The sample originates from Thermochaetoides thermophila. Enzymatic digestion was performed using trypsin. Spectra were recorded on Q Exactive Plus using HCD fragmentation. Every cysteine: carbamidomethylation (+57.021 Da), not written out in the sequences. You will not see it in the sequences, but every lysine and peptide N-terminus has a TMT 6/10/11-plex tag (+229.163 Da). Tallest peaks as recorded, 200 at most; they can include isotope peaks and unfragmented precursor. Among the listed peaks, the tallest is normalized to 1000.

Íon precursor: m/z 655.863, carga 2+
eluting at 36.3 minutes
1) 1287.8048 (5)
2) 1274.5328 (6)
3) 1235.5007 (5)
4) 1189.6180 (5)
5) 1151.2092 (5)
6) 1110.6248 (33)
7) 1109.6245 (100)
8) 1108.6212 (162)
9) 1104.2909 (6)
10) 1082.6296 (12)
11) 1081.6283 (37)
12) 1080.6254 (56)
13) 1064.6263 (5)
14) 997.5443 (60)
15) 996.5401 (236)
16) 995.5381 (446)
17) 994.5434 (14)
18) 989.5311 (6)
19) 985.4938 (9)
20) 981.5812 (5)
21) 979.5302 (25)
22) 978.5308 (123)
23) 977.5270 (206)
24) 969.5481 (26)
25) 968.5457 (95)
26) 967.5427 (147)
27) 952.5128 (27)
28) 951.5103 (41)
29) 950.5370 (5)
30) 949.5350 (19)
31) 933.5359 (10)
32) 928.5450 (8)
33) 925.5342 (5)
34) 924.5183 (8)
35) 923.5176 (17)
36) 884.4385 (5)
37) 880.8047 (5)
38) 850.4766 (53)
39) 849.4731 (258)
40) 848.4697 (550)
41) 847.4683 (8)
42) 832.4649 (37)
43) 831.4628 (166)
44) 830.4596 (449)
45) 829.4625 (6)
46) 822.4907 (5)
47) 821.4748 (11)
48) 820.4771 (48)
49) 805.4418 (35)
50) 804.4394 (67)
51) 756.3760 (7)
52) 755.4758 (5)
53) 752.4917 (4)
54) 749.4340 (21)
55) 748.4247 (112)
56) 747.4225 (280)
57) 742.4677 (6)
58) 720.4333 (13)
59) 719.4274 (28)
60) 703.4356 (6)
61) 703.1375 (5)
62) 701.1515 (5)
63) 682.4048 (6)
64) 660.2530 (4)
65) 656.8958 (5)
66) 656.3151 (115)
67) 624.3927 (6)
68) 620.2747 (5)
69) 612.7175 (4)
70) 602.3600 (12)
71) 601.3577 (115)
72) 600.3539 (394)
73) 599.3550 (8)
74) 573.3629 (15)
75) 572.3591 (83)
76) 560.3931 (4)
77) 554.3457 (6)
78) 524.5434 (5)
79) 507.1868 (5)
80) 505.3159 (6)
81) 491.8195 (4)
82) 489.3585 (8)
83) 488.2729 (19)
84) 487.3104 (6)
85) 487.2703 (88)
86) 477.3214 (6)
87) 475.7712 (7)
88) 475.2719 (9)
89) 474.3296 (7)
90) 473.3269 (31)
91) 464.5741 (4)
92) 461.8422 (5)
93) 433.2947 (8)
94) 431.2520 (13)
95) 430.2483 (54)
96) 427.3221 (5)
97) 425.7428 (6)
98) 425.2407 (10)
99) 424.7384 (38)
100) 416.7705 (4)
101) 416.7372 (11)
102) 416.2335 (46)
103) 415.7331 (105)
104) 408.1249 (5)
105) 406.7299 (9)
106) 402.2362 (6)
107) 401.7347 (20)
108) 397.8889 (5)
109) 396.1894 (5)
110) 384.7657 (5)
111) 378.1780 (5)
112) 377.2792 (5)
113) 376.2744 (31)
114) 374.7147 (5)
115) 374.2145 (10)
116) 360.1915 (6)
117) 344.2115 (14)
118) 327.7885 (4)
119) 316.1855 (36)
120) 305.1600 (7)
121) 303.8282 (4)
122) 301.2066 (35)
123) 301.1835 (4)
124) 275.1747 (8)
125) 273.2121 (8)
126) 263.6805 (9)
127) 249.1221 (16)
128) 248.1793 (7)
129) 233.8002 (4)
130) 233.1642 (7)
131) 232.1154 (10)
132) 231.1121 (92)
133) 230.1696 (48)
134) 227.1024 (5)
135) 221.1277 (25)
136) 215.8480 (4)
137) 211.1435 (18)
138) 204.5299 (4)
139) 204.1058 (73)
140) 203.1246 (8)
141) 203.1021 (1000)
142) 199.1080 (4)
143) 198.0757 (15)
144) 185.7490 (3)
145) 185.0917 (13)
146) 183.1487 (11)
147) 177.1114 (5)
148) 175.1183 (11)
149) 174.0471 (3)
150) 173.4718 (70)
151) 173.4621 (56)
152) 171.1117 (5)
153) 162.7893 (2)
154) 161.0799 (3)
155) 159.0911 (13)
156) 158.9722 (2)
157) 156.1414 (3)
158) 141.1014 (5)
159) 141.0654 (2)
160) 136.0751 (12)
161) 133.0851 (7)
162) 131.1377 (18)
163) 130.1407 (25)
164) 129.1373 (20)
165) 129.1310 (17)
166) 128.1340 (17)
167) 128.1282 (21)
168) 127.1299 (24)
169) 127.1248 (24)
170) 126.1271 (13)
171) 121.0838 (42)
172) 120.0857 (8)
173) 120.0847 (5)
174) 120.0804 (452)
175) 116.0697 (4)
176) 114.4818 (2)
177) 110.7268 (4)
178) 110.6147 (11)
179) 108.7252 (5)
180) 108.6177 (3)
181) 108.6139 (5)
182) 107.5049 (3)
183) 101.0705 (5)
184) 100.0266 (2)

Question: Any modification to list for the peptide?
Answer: No, none.

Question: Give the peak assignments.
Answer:
203.10 y2 +PS
316.19 y3 +L
301.21 b1 +A
430.25 b2 +E
487.27 b3 +G
600.35 b4 +I
747.42 b5 +F
848.47 b6 +T
995.54 b7 +F
1108.62 b8 +L
185.09 y2-H2O
830.46 b6-H2O
977.53 b7-H2O
273.21 a1
572.36 a4
719.43 a5
820.48 a6
967.54 a7
1080.63 a8
171.11 internal GI
183.15 internal LP-CO
211.14 internal LP
221.13 internal FT-CO
231.11 internal FT-H2O
249.12 internal FT
378.18 internal FTF-H2O
396.19 internal FTF
120.08 immonium F
230.17 cleaved tag
126.13 reporter ion
127.12 reporter ion
127.13 reporter ion
128.13 reporter ion
128.13 reporter ion
129.13 reporter ion
129.14 reporter ion
130.14 reporter ion
131.14 reporter ion
121.08 immonium F isotope
204.11 y2 isotope
232.12 internal FT-H2O isotope
431.25 b2 isotope
488.27 b3 isotope
573.36 a4 isotope
601.36 b4 isotope
602.36 b4 2nd isotope
720.43 a5 isotope
748.42 b5 isotope
749.43 b5 2nd isotope
821.47 a6 isotope
831.46 b6-H2O isotope
832.46 b6-H2O 2nd isotope
849.47 b6 isotope
850.48 b6 2nd isotope
968.55 a7 isotope
969.55 a7 2nd isotope
978.53 b7-H2O isotope
979.53 b7-H2O 2nd isotope
996.54 b7 isotope
997.54 b7 2nd isotope
1081.63 a8 isotope
1082.63 a8 2nd isotope
1109.62 b8 isotope
1110.62 b8 2nd isotope

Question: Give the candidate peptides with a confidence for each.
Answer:
1) AEGIFTFLPS, 0.99

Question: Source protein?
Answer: Mitochondrial outer membrane protein porin (CTHT_0063120, G0SEB1, Chaetomium thermophilum), residues 96 to 105.

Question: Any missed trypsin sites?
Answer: Count: 0.